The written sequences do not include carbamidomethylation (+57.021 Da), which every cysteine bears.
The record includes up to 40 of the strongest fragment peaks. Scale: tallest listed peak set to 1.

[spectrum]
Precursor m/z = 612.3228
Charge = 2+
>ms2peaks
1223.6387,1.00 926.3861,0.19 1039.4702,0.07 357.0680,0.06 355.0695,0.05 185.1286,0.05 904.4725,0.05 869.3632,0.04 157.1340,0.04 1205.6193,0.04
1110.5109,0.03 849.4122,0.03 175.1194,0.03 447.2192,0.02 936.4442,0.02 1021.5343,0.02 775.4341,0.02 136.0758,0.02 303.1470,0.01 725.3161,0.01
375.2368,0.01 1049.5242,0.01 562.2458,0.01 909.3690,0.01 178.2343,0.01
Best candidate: YRESALESIR
Confidence: strong
PTMs: none; Molecular formula: C52H86N16O18; Monoisotopic mass: 1222.6306 Da; Residues the ladder does not order: Y1-R2, S4-E7
Peak identities: Y immonium at 136.0758, y1 at 175.1194, b2-NH3 at 303.1470, y3 at 375.2368, y7 at 775.4341, b7 at 849.4122, y8 at 904.4725, b8 at 936.4442, a9 at 1021.5343, b9 at 1049.5242, precursor at 1223.6387

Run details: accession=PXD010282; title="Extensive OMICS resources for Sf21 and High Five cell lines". Organisms in this study: Spodoptera frugiperda and Trichoplusia ni. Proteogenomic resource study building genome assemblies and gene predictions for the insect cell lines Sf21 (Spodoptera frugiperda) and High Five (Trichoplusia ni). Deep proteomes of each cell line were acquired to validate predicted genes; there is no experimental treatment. Recorded for this sample: strain: High Five; material: cells; extract: tryptic peptides, high pH reversed-phase prefractionated; method: MaxQuant Andromeda peak list, HCD FTMS. Digest: trypsin. Fragment peaks have been charge-reduced to 1+ wherever their charge could be determined.